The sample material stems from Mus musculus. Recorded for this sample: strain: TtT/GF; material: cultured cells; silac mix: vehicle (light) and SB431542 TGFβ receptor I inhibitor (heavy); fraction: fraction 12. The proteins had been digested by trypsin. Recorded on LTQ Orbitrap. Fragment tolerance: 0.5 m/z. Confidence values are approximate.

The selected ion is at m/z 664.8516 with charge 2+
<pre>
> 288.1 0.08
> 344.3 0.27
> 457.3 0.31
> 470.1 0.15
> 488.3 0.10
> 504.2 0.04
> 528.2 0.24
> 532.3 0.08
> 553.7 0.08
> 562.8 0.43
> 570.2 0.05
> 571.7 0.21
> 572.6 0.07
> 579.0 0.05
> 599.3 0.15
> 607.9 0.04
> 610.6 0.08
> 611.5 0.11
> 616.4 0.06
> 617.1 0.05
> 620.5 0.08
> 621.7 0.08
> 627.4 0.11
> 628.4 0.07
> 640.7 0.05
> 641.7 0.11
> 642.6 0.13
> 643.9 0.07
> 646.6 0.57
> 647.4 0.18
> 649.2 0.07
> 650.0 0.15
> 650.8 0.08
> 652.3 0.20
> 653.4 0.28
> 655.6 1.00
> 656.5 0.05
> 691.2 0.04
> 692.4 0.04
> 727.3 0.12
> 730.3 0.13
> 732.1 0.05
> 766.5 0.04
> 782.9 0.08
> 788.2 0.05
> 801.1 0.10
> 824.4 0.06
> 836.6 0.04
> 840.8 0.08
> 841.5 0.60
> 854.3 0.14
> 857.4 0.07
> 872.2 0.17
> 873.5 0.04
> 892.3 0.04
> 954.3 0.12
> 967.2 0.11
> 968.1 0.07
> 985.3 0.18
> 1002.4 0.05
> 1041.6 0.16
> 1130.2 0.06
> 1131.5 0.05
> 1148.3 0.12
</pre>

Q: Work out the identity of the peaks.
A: 288.1 is b3 | 344.3 is y2 | 457.3 is y3 | 470.1 is b5-H2O | 488.3 is b5 | 528.2 is y4 | 562.8 is y10-H2O^2 | 571.7 is y10^2 | 599.3 is y5 | 655.6 is precursor-H2O^2 | 727.3 is y6 | 730.3 is b7 | 801.1 is b8 | 824.4 is y7-NH3 | 841.5 is y7 | 854.3 is b9-H2O | 872.2 is b9 | 954.3 is y8 | 985.3 is b10 | 1041.6 is y9 | 1131.5 is b11-NH3 | 1148.3 is b11

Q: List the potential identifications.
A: DATSLNQAALYR[Label:13C(6)] (confident)

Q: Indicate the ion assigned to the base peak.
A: m/z 655.6: precursor-H2O^2, the whole peptide after loss of water.